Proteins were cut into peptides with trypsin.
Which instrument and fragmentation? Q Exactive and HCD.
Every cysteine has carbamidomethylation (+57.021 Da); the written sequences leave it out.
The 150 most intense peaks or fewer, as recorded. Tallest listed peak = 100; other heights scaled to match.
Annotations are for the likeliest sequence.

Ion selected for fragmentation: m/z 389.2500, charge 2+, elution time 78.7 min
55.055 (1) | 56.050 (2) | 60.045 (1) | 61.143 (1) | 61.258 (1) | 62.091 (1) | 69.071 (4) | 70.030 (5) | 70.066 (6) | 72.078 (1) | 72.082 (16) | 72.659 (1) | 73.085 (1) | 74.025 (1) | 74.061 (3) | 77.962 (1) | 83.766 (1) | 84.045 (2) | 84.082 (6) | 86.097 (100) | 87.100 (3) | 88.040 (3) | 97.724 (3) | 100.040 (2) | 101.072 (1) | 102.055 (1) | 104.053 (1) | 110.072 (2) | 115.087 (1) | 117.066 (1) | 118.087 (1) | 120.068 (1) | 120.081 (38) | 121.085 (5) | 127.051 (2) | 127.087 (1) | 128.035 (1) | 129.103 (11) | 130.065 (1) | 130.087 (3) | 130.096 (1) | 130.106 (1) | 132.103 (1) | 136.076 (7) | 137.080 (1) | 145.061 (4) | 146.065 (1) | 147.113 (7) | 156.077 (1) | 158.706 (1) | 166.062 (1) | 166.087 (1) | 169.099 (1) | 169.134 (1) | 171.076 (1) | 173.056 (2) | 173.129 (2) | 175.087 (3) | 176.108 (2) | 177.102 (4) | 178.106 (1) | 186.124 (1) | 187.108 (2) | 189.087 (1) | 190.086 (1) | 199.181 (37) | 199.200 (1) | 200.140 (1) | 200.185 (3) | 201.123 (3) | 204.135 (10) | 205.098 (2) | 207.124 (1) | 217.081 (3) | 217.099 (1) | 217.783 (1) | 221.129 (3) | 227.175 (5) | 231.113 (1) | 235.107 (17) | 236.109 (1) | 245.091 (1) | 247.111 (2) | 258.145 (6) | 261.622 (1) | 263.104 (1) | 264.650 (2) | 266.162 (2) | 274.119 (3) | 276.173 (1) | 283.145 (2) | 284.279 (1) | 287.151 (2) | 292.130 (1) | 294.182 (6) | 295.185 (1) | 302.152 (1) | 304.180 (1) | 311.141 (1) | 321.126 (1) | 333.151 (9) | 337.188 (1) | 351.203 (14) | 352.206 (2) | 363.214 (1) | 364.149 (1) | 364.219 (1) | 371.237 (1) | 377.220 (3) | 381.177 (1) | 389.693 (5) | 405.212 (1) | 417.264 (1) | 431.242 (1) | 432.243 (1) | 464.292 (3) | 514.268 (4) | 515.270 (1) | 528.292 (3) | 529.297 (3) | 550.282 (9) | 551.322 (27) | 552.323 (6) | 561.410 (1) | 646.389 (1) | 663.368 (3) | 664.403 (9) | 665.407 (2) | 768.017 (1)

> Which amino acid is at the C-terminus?
It is lysine (K).

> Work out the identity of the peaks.
y1 = 147.113 | y2 = 294.182 | y3 = 351.203 | y4 = 464.292 | y5 = 551.322 | y6 = 664.403 | b2 = 227.175 | y1-18 = 129.103 | y1-17 = 130.087 | y2-18 = 276.173 | y6-18 = 646.389 | a2 = 199.181 | internal IS-28 = 173.129 | internal GF-28 = 177.102 | internal IS = 201.123 | internal GF = 205.098 | internal SIG = 258.145 | internal SIGF = 405.212 | Imm-S = 60.045 | Imm-K-17 = 84.082 | Imm-L/I = 86.097 | Imm-F = 120.081 | Imm-L/I isotope = 87.100 | Imm-F isotope = 121.085 | internal GF-28 isotope = 178.106 | a2 isotope = 200.185 | y2 isotope = 295.185 | y3 isotope = 352.206 | y5 isotope = 552.323 | y6 isotope = 665.407

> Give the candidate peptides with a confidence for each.
IISIGFK - very strong

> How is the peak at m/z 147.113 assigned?
At m/z 147.113 the ion is y1, which denotes the last residue (K), charge 1+.

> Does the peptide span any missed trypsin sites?
It has none.

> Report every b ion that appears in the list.
b2.